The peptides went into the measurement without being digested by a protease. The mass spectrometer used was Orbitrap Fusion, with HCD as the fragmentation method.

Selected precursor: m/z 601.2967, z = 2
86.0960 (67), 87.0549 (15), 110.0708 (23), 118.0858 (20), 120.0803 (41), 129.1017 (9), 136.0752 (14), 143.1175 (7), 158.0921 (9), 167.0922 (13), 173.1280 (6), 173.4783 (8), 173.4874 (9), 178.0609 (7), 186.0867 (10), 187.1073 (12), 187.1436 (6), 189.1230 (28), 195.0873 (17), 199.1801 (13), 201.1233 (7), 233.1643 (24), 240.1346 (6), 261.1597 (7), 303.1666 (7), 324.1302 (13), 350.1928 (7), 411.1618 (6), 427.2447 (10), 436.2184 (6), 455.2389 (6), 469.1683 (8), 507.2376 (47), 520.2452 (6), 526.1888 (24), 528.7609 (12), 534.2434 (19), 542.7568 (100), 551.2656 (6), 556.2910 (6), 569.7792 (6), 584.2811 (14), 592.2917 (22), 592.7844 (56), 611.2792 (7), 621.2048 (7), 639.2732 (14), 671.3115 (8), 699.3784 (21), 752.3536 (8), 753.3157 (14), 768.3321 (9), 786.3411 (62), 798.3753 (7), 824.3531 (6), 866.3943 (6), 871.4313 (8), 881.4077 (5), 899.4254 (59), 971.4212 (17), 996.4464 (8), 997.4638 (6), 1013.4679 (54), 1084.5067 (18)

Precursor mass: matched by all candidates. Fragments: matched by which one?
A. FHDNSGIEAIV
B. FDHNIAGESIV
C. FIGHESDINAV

The peptide is FIGHESDINAV (C).

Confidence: 99%
Matched peaks: 118.09: y1; 189.12: y2; 303.17: y3; 261.16: b2; 455.24: b4; 584.28: b5; 671.31: b6; 786.34: b7; 899.43: b8; 1013.47: b9; 507.24: b9++; 1084.51: b10; 542.76: b10++; 866.39: y8-H2O; 768.33: b7-H2O; 881.41: b8-H2O; 996.45: b9-NH3; 534.24: b10-NH3++; 233.16: a2; 427.24: a4; 556.29: a5; 871.43: a8; 592.29: precursor-H2O++; 592.78: precursor-NH3++; 158.09: int(NA-CO); 167.09: int(GH-CO); 186.09: int(NA); 195.09: int(GH); 324.13: int(GHE); 411.16: int(GHES); 469.17: int(HESD); 86.10: Imm-L/I; 87.05: Imm-N; 110.07: Imm-H; 120.08: Imm-F